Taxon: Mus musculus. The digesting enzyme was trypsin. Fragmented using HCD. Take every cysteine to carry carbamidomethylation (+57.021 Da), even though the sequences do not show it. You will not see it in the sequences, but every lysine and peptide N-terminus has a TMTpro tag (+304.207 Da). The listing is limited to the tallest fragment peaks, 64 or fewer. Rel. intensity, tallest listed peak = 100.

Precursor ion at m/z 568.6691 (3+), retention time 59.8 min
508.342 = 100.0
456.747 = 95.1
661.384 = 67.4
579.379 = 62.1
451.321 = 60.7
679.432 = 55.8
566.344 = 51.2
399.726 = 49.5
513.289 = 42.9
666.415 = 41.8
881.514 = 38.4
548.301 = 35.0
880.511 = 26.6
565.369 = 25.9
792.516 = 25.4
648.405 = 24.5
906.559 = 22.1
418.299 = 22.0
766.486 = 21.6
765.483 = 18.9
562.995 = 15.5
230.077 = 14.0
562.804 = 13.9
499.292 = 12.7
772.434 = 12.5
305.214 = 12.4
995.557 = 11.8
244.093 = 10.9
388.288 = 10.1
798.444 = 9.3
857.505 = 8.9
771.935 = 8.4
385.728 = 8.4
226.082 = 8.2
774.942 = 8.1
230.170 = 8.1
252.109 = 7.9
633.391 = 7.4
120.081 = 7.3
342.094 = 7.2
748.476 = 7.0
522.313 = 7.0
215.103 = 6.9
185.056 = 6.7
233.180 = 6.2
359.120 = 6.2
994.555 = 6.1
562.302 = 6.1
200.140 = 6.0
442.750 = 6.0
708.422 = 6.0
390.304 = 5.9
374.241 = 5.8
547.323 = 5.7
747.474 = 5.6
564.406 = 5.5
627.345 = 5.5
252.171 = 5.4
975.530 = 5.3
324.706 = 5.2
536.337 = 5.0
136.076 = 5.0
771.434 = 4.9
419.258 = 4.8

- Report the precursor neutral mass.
  Result 1702.985 Da; calc: (m/z − 1.00728) × 3.

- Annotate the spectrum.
  456.747 = b5^2; 661.384 = b3; 451.321 = y1; 679.432 = y3; 566.344 = y2; 399.726 = b4^2; 513.289 = b6^2; 548.301 = b2; 792.516 = y4; 906.559 = y5; 562.995 = precursor-17^3; 305.214 = cleaved tag; 798.444 = b4; 252.109 = HN internal; 633.391 = a3; 522.313 = y6^2; 627.345 = b8^2; 419.258 = b1

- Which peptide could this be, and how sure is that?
  NELHNLLDK (99%)

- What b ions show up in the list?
  b1, b2, b3, b4, b5, b6 and b8.

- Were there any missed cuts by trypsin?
  No.